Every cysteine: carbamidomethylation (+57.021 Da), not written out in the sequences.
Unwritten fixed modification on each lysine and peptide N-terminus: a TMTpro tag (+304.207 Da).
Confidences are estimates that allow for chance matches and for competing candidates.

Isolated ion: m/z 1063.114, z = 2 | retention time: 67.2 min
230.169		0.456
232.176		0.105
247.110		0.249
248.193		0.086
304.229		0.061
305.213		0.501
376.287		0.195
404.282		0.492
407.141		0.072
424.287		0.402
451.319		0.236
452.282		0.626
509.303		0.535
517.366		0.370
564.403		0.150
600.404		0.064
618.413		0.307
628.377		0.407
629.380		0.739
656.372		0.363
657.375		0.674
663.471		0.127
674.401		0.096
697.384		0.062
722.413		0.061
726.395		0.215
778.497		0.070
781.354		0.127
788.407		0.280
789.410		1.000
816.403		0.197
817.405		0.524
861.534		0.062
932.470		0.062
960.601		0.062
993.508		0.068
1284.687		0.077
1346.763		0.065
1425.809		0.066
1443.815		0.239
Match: VLTPPMGTVM(ox)DVLK
Estimated probability: 0.50
Runners-up: VLTPPM(ox)GTVMDVLK [0.50]
Protein: Transforming growth factor-beta-induced protein ig-h3 (TGFBI, Q15582)
Protein's organism: Homo sapiens
Measured neutral mass: 2124.213 Da
Peak assignments, taking the likeliest candidate:
230.169		0.456 [?]
232.176		0.105 [?]
247.110		0.249 [?]
248.193		0.086 [?]
304.229		0.061 [?]
305.213		0.501 [intact tag]
376.287		0.195 [a1]
404.282		0.492 [b1]
407.141		0.072 [?]
424.287		0.402 [?]
451.319		0.236 [y1]
452.282		0.626 [?]
509.303		0.535 [?]
517.366		0.370 [b2]
564.403		0.150 [y2]
600.404		0.064 [b3-H2O]
618.413		0.307 [b3]
628.377		0.407 [?]
629.380		0.739 [?]
656.372		0.363 [?]
657.375		0.674 [?]
663.471		0.127 [y3]
674.401		0.096 [?]
697.384		0.062 [?]
722.413		0.061 [?]
726.395		0.215 [?]
778.497		0.070 [y4]
781.354		0.127 [?]
788.407		0.280 [?]
789.410		1.000 [?]
816.403		0.197 [?]
817.405		0.524 [?]
861.534		0.062 [y5-CH4SO]
932.470		0.062 [?]
960.601		0.062 [y6-CH4SO]
993.508		0.068 [?]
1284.687		0.077 [?]
1346.763		0.065 [y10-CH4SO]
1425.809		0.066 [?]
1443.815		0.239 [y11-CH4SO]

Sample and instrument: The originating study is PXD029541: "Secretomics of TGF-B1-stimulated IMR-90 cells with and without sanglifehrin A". Taxon: Homo sapiens. Experimental condition: strain: IMR-90; material: lung fibroblast culture supernatant (secretome); method: TMT multiplexed, Orbitrap Fusion Lumos; extract: tryptic peptides. Cleaved with trypsin.